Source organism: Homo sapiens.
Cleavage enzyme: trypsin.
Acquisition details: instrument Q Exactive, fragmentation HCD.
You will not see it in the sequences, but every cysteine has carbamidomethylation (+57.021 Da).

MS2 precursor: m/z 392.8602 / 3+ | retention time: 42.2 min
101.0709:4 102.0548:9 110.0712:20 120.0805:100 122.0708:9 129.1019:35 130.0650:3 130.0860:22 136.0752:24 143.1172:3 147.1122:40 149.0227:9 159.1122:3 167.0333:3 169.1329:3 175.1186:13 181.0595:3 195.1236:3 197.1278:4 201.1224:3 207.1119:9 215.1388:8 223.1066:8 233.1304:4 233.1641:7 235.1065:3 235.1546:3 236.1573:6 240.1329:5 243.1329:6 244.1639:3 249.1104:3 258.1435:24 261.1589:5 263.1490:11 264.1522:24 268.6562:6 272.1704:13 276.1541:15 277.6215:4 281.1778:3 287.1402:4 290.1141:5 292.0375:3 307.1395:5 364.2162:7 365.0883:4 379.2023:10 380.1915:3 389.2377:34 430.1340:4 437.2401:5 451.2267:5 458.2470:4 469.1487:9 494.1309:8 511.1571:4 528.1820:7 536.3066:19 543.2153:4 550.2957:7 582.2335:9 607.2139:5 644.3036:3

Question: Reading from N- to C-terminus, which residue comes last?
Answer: Lysine, symbol K.

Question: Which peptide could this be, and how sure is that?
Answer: NM[+15.9949]HELFLEK 0.99

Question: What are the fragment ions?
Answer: y1 = 147.1122; y2 = 276.1541; y3 = 389.2377; y3(2+) = 195.1236; y4 = 536.3066; y4(2+) = 268.6562; y7(2+) = 458.2470; b4 = 528.1820; y1-H2O = 129.1019; y1-NH3 = 130.0860; y2-H2O = 258.1435; b4-NH3 = 511.1571; internal-EL-CO = 215.1388; internal-LF-CO = 233.1641; internal-EL = 243.1329; internal-LF = 261.1589; internal-HEL = 380.1915; Imm-E = 102.0548; Imm-H = 110.0712; Imm-F = 120.0805

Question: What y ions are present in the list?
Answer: y1, y2, y3, y4 and y7.